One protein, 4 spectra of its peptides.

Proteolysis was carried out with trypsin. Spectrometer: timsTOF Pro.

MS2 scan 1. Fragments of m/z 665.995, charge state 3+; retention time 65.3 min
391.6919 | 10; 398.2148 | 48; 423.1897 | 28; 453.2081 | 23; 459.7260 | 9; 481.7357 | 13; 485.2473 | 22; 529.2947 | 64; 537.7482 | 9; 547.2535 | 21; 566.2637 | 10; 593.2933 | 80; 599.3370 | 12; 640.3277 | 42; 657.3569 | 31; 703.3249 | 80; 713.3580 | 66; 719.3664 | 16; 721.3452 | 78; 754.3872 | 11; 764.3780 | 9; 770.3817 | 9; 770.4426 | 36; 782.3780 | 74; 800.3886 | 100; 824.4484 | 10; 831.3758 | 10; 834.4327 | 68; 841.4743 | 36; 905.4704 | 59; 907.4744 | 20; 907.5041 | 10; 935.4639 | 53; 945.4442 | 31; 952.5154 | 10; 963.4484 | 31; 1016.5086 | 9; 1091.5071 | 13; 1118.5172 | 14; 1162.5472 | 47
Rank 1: FLHSLDSYQALQGLM(+15.99)EK
Match probability: 99%
Explained peaks: 800.39 is b7, 593.29 is y5, 721.35 is y6, 782.38 is b7-H2O, 834.43 is y7, 713.36 is b6, 529.29 is y5-CH4SO, 905.47 is y8, 398.21 is b3, 1162.55 is b10, 841.47 is y8-CH4SO, 945.44 is b8-H2O, 963.45 is b8, 657.36 is y6-CH4SO, 423.19 is y3, 453.21 is int. HSLD, 485.25 is b4, 1091.51 is b9, 391.69 is b7-H2O(2+), 537.75 is b9-NH3(2+), 1016.51 is y9-NH3

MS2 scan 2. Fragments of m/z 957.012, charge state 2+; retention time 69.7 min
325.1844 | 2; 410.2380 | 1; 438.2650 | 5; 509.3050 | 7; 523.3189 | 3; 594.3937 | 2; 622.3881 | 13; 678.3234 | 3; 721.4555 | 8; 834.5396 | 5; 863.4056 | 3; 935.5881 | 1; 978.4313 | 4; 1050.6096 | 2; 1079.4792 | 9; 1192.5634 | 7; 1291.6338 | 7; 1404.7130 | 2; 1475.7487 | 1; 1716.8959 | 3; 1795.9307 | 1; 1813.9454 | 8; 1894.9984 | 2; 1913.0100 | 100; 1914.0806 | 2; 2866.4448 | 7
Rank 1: VPQIAIVITDGQSTDEVK
Match probability: 99%
Explained peaks: 1913.01 is parent, 622.39 is b6, 1079.48 is y10, 1813.95 is y17, 721.46 is b7, 1192.56 is y11, 509.31 is b5, 1291.63 is y12, 834.54 is b8, 438.27 is b4, 978.43 is y9, 678.32 is y6, 863.41 is y8, 1716.90 is y16, 523.32 is int. PQIAI, 325.18 is b3, 1050.61 is b10, 594.39 is a6, 1404.71 is y13, 410.24 is int. PQIA, 935.59 is b9, 1475.75 is y14, 1795.93 is y17-H2O

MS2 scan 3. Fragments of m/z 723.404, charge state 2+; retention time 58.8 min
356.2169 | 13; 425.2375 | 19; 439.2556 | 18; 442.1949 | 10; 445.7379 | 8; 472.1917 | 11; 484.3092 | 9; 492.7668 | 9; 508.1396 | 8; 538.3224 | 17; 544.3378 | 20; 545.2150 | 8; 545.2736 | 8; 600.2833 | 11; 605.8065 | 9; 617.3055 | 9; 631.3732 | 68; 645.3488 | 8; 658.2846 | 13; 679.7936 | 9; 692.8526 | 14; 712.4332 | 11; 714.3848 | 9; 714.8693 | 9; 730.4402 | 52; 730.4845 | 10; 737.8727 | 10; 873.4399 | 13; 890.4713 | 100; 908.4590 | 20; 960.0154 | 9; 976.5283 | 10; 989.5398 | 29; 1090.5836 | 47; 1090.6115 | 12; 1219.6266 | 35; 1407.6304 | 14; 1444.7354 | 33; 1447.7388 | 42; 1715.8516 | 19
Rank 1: LLETVC(+57.02)VSVVAQK
Match probability: 99%
Explained peaks: 890.47 is y8, 631.37 is y6, 730.44 is y7, 1090.58 is y10, 1219.63 is y11, 989.54 is y9, 544.34 is y5, 439.26 is b4-H2O, 538.32 is b5-H2O, 873.44 is y8-NH3, 356.22 is b3, 712.43 is y7-H2O, 445.74 is y8(2+)

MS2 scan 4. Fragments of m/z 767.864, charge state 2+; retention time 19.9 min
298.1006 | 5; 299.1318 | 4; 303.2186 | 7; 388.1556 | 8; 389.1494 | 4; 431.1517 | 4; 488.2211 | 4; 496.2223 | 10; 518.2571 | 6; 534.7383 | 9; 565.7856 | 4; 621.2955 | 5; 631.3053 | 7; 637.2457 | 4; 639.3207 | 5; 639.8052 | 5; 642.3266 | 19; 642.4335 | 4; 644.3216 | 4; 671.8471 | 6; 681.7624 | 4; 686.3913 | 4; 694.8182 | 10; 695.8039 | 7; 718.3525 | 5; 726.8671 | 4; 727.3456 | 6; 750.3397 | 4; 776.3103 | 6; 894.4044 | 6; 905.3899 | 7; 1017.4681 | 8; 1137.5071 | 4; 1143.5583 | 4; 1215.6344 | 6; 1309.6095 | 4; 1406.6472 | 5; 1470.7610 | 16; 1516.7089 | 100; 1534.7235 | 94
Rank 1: QEFLLM(+15.99)DHSDRK
Match probability: 99%
Explained peaks: 1534.72 is parent, 642.33 is y5, 694.82 is b11(2+), 388.16 is b3-NH3, 1017.47 is y8, 303.22 is y2, 518.26 is b4, 639.32 is y10(2+), 1406.65 is y11, 565.79 is y9(2+)

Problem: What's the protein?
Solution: VWFA domain-containing protein (A0A8C9XHF1, Sander lucioperca).

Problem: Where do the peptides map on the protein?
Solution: QEFLLMDHSDRK (84-95), VPQIAIVITDGQSTDEVK (137-154), FLHSLDSYQALQGLMEK (191-207), LLETVCVSVVAQK (208-220).

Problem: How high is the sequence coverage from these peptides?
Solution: 60 of 1368 amino acid residues (4%).